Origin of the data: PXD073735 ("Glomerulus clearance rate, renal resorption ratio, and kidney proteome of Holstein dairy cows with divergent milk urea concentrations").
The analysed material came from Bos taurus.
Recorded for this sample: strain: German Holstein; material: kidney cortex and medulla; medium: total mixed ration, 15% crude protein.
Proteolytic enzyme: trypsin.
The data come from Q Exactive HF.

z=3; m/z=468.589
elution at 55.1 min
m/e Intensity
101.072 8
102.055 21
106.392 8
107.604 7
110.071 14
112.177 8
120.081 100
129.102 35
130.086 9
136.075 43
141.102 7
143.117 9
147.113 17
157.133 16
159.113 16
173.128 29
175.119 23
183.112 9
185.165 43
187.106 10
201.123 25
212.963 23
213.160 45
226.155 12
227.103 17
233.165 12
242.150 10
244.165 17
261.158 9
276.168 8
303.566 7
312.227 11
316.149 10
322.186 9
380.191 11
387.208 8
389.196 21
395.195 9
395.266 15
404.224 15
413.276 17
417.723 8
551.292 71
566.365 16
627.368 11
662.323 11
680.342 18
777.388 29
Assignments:
- y1, 175.119
- y2, 276.168
- y3, 404.224
- y4, 551.292
- y5, 680.342
- y6, 777.388
- y6++, 389.196
- b2, 213.160
- b3, 312.227
- b4, 413.276
- b6, 627.368
- y5-H2O, 662.323
- y6-H2O++, 380.191
- b4-H2O, 395.266
- a2, 185.165
- int(VT-CO), 173.128
- int(VT-H2O), 183.112
- int(VT), 201.123
- int(PE), 227.103
- int(TVD), 316.149
- Q immonium, 101.072
- E immonium, 102.055
- F immonium, 120.081
Proposed peptide: VLVTVDPEFQTR
Confidence: 0.99
PTMs: none
Share of listed intensity explained: 63%
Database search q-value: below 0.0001
Precursor neutral mass: 1402.745 Da
Stretches of unproven order: V1-L2, V5-D6